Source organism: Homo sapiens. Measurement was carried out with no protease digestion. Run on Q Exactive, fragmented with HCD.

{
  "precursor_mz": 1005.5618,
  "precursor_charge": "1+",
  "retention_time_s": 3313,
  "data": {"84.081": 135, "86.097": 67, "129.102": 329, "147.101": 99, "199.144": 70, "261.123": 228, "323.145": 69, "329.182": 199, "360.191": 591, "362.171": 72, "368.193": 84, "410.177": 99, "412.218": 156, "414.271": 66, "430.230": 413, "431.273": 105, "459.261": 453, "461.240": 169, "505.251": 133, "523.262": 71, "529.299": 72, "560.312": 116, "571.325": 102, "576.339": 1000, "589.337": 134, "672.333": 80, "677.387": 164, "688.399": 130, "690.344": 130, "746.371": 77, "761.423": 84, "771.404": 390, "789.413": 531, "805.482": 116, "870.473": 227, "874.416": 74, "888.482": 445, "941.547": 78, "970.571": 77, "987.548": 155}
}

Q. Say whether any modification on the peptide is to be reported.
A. Modifications to report: none.

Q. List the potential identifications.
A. {"AEKTPYVVV": 0.99}

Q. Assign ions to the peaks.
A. 576.339 y5+, 677.387 y6+, 805.482 y7+, 329.182 b3+, 430.230 b4+, 690.344 b6+, 789.413 b7+, 888.482 b8+, 199.144 y2-H2O+, 412.218 b4-H2O+, 672.333 b6-H2O+, 771.404 b7-H2O+, 870.473 b8-H2O+, 761.423 a7+, 987.548 precursor-H2O+, 261.123 internal-PY, 360.191 internal-PYV, 362.171 internal-TPY, 459.261 internal-PYVV, 461.240 internal-TPYV, 84.081 immonium K-NH3

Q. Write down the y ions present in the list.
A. y5, y6 and y7.